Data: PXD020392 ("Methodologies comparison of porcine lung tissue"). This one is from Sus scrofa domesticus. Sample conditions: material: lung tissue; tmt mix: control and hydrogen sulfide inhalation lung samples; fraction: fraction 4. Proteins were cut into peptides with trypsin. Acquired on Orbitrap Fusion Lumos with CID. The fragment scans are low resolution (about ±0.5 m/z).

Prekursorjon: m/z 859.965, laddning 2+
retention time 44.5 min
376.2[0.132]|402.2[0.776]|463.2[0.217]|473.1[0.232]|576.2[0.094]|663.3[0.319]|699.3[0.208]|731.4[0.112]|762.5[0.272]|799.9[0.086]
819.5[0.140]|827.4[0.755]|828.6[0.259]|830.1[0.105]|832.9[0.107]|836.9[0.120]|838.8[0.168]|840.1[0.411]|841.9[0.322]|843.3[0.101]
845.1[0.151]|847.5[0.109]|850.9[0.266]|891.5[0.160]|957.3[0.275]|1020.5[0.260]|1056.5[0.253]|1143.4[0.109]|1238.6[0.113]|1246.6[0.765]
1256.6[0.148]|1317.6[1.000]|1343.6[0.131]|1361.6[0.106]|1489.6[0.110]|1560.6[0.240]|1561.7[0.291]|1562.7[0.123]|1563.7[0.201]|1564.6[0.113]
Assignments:
mz,ion
376.2,y1 +K[+229.1629]
463.2,y2 +S
576.2,y3 +L
663.3,y4 +S
762.5,y5 +V
891.5,y6 +E
1020.5,y7 +E
1246.6,y9 +PE
1317.6,y10 +A
402.2,b2 +[+229.1629]-GD
473.1,b3 +A
699.3,b5 +PE
957.3,b7 +EE
1056.5,b8 +V
1143.4,b9 +S
1256.6,b10 +L
1343.6,b11 +S
1238.6,b10-H2O
850.9,parent-H2O++
Sequence: [+229.1629]-GDAPEEEVSLSK[+229.1629], probability 0.99
Modified residues: a TMT 6/10/11-plex tag on the N-terminus and a TMT 6/10/11-plex tag on K12; Chemical formula: C68[13C]8H125N15[15N]2O27; Calculated monoisotopic mass: 1717.9140 Da; Share of listed intensity explained: 58%; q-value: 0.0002; Observed mass: 1717.915 Da; Residues whose order the peaks leave open: G1-D2, P4-E5